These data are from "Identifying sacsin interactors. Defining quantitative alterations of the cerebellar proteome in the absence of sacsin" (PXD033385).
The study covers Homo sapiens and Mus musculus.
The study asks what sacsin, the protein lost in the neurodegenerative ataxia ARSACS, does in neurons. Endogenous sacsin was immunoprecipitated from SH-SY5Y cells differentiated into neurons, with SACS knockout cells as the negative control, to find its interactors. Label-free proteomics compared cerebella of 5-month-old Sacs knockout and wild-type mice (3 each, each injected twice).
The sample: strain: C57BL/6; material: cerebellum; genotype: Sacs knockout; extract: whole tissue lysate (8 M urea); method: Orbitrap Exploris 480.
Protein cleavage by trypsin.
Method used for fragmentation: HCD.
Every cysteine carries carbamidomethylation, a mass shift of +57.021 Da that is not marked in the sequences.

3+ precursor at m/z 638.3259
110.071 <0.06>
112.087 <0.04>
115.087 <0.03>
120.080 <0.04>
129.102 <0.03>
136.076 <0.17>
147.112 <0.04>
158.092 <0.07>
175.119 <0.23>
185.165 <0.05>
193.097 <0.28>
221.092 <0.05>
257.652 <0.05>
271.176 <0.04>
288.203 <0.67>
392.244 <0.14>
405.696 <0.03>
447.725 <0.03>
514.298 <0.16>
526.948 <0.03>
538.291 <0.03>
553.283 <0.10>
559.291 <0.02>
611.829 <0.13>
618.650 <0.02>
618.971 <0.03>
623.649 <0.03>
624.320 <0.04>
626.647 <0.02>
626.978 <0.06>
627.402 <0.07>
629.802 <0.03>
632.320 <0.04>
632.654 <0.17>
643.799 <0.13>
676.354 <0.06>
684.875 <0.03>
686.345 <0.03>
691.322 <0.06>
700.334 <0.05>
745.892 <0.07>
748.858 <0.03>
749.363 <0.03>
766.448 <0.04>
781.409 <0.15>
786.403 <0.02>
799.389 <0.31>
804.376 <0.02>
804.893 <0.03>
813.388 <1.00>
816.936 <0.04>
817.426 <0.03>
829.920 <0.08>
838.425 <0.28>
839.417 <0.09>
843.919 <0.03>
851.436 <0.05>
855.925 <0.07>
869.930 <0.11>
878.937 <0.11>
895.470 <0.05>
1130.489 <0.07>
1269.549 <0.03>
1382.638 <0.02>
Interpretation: GYNAREFYERLPELR
Certainty: very strong
Mods: none | Chemical formula: C86H129N25O25 | Error: -1.7 ppm | Share of listed intensity explained: 71% | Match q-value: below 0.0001 | From protein: Glycogen phosphorylase, brain form (Pygb, Q8CI94) | Protein's organism: Mus musculus | Measured neutral mass: 1911.956 Da | Residues the ladder does not order: G1-Y2, A4-R5, F7-E9, P12-E13
Annotated peaks:
110.071 <0.06> n/a
112.087 <0.04> immonium R-NH3
115.087 <0.03> n/a
120.080 <0.04> immonium F
129.102 <0.03> n/a
136.076 <0.17> immonium Y
147.112 <0.04> n/a
158.092 <0.07> y(1)-NH3
175.119 <0.23> y(1)
185.165 <0.05> n/a
193.097 <0.28> a(2)
221.092 <0.05> b(2)
257.652 <0.05> y(4)^2+
271.176 <0.04> y(2)-NH3
288.203 <0.67> y(2)
392.244 <0.14> y(6)^2+
405.696 <0.03> n/a
447.725 <0.03> n/a
514.298 <0.16> y(4)
526.948 <0.03> y(12)^3+
538.291 <0.03> n/a
553.283 <0.10> n/a
559.291 <0.02> n/a
611.829 <0.13> y(9)^2+
618.650 <0.02> n/a
618.971 <0.03> n/a
623.649 <0.03> n/a
624.320 <0.04> n/a
626.647 <0.02> n/a
626.978 <0.06> n/a
627.402 <0.07> n/a
629.802 <0.03> n/a
632.320 <0.04> precursor-H2O^3+
632.654 <0.17> precursor-NH3^3+
643.799 <0.13> b(10)^2+
676.354 <0.06> y(10)^2+
684.875 <0.03> n/a
686.345 <0.03> n/a
691.322 <0.06> b(6)
700.334 <0.05> b(11)^2+
745.892 <0.07> y(11)-NH3^2+
748.858 <0.03> n/a
749.363 <0.03> n/a
766.448 <0.04> n/a
781.409 <0.15> y(12)-NH3^2+
786.403 <0.02> n/a
799.389 <0.31> n/a
804.376 <0.02> b(13)-H2O^2+
804.893 <0.03> n/a
813.388 <1.00> b(13)^2+
816.936 <0.04> n/a
817.426 <0.03> n/a
829.920 <0.08> n/a
838.425 <0.28> y(13)-NH3^2+
839.417 <0.09> n/a
843.919 <0.03> n/a
851.436 <0.05> n/a
855.925 <0.07> n/a
869.930 <0.11> b(14)^2+
878.937 <0.11> n/a
895.470 <0.05> n/a
1130.489 <0.07> b(9)
1269.549 <0.03> n/a
1382.638 <0.02> b(11)-NH3